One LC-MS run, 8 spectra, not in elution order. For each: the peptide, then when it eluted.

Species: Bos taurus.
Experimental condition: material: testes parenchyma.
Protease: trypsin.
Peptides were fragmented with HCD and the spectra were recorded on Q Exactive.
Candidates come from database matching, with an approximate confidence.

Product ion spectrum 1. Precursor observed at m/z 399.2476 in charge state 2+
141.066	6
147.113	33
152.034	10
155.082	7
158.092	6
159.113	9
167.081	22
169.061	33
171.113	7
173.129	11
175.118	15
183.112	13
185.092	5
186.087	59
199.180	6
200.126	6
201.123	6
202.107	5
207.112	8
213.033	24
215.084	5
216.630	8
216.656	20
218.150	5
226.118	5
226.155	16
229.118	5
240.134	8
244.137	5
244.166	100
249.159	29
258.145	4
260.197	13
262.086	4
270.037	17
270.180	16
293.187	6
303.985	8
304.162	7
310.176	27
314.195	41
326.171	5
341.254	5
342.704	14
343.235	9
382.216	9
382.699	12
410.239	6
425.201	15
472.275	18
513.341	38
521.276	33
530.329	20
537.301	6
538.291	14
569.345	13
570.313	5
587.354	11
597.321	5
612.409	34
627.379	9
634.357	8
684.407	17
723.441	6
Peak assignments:
244.17,y2
186.09,b2
513.34,y5
612.41,y6
147.11,y1
169.06,b2-17
270.18,internal-VGL
226.16,y2-18
343.24,y3
634.36,b7-17
723.44,y7-17
158.09,a2
537.30,b6-17
First choice: GQVGLVPK - near certain
Recorded at 33.1 min

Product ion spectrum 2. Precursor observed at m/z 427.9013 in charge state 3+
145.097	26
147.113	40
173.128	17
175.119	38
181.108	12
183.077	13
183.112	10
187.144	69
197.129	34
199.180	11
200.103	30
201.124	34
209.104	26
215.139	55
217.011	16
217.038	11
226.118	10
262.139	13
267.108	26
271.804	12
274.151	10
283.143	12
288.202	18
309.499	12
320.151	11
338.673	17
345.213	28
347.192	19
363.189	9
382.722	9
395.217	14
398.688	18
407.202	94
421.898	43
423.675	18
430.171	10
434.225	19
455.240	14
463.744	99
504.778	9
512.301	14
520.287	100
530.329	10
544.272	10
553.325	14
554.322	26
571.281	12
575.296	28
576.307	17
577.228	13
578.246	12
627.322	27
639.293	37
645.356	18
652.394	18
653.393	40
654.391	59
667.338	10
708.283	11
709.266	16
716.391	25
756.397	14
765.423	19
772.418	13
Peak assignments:
520.29,y8^2
463.74,y7^2
407.20,y6^2
215.14,a2
421.90,precursor-18^3
175.12,y1
347.19,y8^3
398.69,y6-17^2
338.67,y5^2
309.50,y7^3
274.15,y4^2
First choice: EILLHESERR - near certain
Recorded at 26.4 min

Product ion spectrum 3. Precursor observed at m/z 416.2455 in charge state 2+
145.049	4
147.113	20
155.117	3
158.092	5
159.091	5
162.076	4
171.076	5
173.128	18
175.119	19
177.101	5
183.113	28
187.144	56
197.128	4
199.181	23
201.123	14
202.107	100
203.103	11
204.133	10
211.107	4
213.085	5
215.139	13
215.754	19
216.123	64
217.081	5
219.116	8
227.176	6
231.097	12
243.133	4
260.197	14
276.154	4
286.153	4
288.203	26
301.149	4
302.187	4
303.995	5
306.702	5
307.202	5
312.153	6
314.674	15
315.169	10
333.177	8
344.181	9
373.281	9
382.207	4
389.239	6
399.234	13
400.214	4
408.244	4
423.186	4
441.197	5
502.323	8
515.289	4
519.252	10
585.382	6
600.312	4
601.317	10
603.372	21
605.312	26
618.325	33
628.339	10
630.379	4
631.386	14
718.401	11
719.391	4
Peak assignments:
183.11,b2-18
147.11,y1
173.13,a2
260.20,y2
201.12,b2
718.40,y6
502.32,y4
312.15,b3-18
389.24,y3
First choice: ISEIELK - very likely
Recorded at 40.5 min

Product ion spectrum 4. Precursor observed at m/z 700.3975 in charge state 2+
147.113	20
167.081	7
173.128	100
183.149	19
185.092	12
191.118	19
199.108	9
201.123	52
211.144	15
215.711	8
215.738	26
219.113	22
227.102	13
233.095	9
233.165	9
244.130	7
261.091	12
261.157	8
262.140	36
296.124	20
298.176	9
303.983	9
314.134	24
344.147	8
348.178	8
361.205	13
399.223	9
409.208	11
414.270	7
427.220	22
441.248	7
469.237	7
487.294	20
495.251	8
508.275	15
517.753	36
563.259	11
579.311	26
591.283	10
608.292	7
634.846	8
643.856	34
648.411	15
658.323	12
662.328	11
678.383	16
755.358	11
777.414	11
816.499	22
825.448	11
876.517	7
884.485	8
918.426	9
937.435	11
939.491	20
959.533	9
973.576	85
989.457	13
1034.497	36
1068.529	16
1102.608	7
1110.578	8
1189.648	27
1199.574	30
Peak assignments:
973.58,y9
643.86,y12^2
1189.65,y11
314.13,internal-PSE
427.22,b4
296.12,internal-PSE-18
487.29,y9^2
147.11,y1
183.15,a2
211.14,b2
409.21,b4-18
399.22,a4
298.18,b3
634.85,y12-18^2
1102.61,y10
876.52,y8
First choice: LPSEPGMTLLTIK - near certain
Looks chimeric with: TVMENFVAFVDK, charge 2, m/z 700.35; its peaks: b2 201.12, y2 262.14, y3 361.21, y4 508.28, y5 579.31, y6 678.38, y7 825.45, y8 939.49, y9 1068.53, y10 1199.57
Recorded at 87.4 min

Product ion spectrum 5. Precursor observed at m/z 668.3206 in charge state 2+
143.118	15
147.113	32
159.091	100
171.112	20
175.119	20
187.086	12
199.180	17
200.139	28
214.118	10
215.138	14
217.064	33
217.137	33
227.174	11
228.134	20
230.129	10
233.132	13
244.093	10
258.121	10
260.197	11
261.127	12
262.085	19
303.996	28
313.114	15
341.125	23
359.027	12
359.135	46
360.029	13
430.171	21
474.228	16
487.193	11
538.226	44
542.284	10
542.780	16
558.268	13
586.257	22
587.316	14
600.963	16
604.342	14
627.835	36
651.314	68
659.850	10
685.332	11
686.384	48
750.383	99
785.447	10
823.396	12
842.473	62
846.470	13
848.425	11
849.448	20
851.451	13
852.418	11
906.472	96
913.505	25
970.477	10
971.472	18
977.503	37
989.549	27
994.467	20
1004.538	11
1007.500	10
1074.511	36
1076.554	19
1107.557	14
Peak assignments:
159.09,imm W
750.38,y6
906.47,y8
651.31,y5
842.47,y8-64
686.38,y6-64
359.14,b3
538.23,y4
977.50,y9
913.51,y9-64
341.13,b3-18
586.26,b6
430.17,b4
849.45,y7
228.13,internal-AGV
175.12,y1
474.23,y4-64
587.32,y5-64
558.27,a6
487.19,b5
685.33,b7
785.45,y7-64
First choice: GDWAGVVLSM(ox)ER - near certain
Recorded at 69.5 min

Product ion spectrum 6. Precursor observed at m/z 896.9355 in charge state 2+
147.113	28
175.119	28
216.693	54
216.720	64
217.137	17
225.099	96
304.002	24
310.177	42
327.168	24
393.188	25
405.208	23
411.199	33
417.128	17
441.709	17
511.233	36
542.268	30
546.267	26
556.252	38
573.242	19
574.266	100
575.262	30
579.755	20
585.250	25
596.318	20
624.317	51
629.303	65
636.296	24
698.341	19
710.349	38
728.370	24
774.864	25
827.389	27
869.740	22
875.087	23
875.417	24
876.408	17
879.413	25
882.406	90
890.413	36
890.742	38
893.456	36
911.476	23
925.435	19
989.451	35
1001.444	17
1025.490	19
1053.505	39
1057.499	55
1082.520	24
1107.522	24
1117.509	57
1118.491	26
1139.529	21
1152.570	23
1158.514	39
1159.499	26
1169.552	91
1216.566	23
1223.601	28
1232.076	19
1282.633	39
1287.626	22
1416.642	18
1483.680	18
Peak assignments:
1169.55,y10
882.41,y7
624.32,b5
310.18,y2
1282.63,y11
556.25,y4
710.35,y12^2
511.23,b4
893.46,b8-18
147.11,y1
774.86,y13^2
1082.52,y9
327.17,internal-PTQ
911.48,b8
596.32,a5
1483.68,b13
441.71,y7^2
217.14,a2
First choice: MLEHLSSLPTQMDYK - near certain
Looks chimeric with: HSSVYPTQEELEAVQNM(ox)VSHTER, charge 3, m/z 896.42; its peaks: y1 175.12, b2 225.10, y3 405.21, b4 411.20, y4 542.27, b5 574.27, y5 629.30, y6 728.37, y8 989.45, y9 1117.51, b10 1158.51, y10 1216.57
Recorded at 67.0 min

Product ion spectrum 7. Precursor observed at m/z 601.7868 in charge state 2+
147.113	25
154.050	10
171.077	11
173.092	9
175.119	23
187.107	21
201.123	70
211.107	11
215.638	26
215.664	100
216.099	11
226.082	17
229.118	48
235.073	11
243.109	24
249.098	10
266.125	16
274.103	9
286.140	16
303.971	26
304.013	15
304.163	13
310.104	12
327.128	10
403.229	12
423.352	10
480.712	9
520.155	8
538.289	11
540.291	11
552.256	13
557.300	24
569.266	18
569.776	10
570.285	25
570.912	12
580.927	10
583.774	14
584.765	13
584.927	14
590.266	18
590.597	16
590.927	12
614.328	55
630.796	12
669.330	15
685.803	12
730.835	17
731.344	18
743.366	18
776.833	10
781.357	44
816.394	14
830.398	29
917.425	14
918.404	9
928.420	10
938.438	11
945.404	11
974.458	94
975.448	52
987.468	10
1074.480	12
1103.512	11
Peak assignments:
974.46,y10
201.12,a2
614.33,y6
229.12,b2
830.40,y8
557.30,y5
175.12,y1
743.37,y7
286.14,b3
917.43,y9
304.16,y2
552.26,y11^2
403.23,y3
1103.51,y11
211.11,b2-18
274.10,internal-EGS
First choice: VEGSSEGPGVER - near certain
Recorded at 19.5 min

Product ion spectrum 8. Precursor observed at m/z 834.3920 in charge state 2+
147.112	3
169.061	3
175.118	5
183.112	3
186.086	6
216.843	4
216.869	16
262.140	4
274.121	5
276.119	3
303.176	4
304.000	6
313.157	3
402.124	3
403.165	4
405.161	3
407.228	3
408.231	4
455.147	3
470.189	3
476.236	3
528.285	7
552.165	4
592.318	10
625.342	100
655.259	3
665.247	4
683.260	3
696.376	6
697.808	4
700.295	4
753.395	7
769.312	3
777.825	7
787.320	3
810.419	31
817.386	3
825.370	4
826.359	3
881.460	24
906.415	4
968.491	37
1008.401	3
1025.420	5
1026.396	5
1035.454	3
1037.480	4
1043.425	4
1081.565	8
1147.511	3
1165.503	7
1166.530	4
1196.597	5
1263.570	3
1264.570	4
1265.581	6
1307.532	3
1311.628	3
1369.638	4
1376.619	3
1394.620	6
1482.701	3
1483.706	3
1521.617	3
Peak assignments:
625.34,y5
968.49,y10
810.42,y8
881.46,y9
1081.57,y11
753.40,y7
528.29,y4
186.09,b2
696.38,y6
1025.42,b12-18
175.12,y1
1026.40,b12-17
1196.60,y12
700.30,b7
1043.43,b12
303.18,y2
825.37,precursor-18^2
683.26,b7-17
1483.71,y15 13C
402.12,internal-NGDD
1311.63,y13
787.32,b8
169.06,b2-17
476.24,y10-17^2
455.15,b5-17
1482.70,y15
769.31,b8-18
First choice: GQNGDDLSAGGAPPQQR - near certain
Recorded at 24.4 min